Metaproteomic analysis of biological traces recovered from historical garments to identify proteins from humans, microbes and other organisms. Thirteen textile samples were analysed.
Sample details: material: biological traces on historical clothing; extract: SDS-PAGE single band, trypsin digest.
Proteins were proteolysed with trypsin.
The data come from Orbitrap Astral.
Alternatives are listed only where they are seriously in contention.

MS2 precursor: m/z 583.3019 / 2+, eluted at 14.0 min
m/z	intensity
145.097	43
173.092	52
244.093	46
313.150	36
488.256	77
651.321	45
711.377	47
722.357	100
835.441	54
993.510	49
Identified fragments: 488.256 y4 | 651.321 y5 +Y | 722.357 y6 +A | 835.441 y7 +L | 993.510 y9 +GT | 173.092 b2 +TA | 313.150 b4-H2O | 145.097 a2
Peptide candidates:
- TAGTLAYGQQR: 99%
Calculated mass: 1164.5887 Da | Share of listed intensity explained: 83% | Cleavages seen: 5 of 10 | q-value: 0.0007 | Order taken from the database: T1-A2, G3-T4, G8-R11